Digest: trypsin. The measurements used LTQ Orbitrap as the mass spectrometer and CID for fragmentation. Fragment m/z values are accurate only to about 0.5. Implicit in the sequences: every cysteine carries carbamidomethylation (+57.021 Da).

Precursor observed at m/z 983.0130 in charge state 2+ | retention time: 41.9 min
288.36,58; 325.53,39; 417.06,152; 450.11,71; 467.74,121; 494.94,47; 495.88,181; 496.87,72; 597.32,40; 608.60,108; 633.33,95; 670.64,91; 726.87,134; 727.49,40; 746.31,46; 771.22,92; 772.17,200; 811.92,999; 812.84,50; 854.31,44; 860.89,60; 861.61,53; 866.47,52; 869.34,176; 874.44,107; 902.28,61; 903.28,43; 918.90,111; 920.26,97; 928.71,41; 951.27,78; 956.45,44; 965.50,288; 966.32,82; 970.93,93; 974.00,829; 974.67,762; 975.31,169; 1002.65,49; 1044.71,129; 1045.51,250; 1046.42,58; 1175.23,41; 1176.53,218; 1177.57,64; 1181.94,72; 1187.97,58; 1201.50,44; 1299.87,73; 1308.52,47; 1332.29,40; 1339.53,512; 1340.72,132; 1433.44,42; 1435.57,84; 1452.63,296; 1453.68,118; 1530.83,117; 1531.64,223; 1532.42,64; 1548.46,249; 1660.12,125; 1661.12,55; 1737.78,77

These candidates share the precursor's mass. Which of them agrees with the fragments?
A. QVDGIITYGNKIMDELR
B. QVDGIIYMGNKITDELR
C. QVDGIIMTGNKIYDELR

Which one? B, QVDGIIYMGNKITDELR. Number of matched b and y ions: 13 for A, 20 for B and 12 for C.

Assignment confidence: 0.99
Fragment annotation: 811.92 (y14++), 974.00 (parent-H2O++), 1339.53 (y11), 1452.63 (y12), 1045.51 (y9), 1531.64 (b14-NH3), 1176.53 (y10), 772.17 (b7-NH3), 869.34 (y15++), 417.06 (y3), 726.87 (y12++), 1340.72 (y11 isotope), 1453.68 (y12 isotope), 918.90 (y16++), 874.44 (y7), 920.26 (b8), 633.33 (y5), 771.22 (b7-H2O), 670.64 (y11++), 1435.57 (y12-NH3), 1737.78 (y15), 1177.57 (y10 isotope), 902.28 (b8-H2O), 1046.42 (y9 isotope), 746.31 (y6), 1201.50 (b11-H2O)